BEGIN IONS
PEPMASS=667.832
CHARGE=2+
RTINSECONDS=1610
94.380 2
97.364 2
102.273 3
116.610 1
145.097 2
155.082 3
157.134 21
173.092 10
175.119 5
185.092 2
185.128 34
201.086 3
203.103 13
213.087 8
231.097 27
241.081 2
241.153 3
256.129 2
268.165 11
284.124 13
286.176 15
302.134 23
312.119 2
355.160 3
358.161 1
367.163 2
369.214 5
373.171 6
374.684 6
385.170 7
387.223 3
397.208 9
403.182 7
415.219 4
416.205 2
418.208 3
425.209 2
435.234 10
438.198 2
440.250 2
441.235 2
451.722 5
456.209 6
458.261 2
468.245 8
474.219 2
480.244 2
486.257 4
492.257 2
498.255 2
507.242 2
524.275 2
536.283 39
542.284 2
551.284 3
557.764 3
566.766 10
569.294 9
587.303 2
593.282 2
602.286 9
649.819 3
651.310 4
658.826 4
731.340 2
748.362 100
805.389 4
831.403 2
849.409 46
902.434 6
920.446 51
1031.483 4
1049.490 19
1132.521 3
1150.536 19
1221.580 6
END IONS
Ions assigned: [(175.12, "y1 +R"), (435.23, "y3 +PY"), (536.28, "y4 +T"), (651.31, "y5 +D"), (748.36, "y6 +P"), (374.68, "y6^2"), (849.41, "y7 +T"), (425.21, "y7^2"), (920.45, "y8 +A"), (1049.49, "y9 +E"), (1150.54, "y10 +T"), (1221.58, "y11 +A"), (185.13, "b2 +LA"), (286.18, "b3 +T"), (415.22, "b4 +E"), (486.26, "b5 +A"), (587.30, "b6 +T"), (418.21, "y3-17"), (731.34, "y6-17"), (831.40, "y7-18"), (416.21, "y7-18^2"), (902.43, "y8-18"), (451.72, "y8-18^2"), (1031.48, "y9-18"), (1132.52, "y10-18"), (566.77, "y10-18^2"), (602.29, "y11-18^2"), (268.17, "b3-18"), (397.21, "b4-18"), (468.25, "b5-18"), (569.29, "b6-18"), (157.13, "a2"), (387.22, "a4"), (458.26, "a5"), (658.83, "parent-18^2"), (145.10, "int(AT-28)"), (155.08, "int(AT-18)"), (173.09, "int(AT)"), (185.09, "int(PD-28)"), (201.09, "int(EA)"), (203.10, "int(TE-28)"), (213.09, "int(PD)"), (231.10, "int(TE)"), (284.12, "int(ATE-18)"), (302.13, "int(ATE)"), (373.17, "int(ATEA)"), (385.17, "int(ATPD)"), (403.18, "int(TEAT)")]
Assignment: LATEATPDTPYR
Est. probability: 99%
PTMs: none
Elemental formula: C58H91N15O21
Calculated monoisotopic mass: 1333.6514 Da
Backbone bonds with an ion: 10 of 11
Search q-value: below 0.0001
Source protein: Aminopyrimidine aminohydrolase (Pden_0035, A1AY08)
Residues: 150-161
Protein's organism: Paracoccus denitrificans
Precursor neutral mass: 1333.649 Da

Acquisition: Material from Paracoccus denitrificans SD1 was analysed. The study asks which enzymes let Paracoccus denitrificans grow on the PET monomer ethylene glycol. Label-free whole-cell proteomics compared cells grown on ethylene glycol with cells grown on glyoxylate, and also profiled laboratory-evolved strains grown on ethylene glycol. Conditions of this sample: material: cells. Proteins were proteolysed with trypsin. These are HCD spectra acquired on Orbitrap Exploris 480.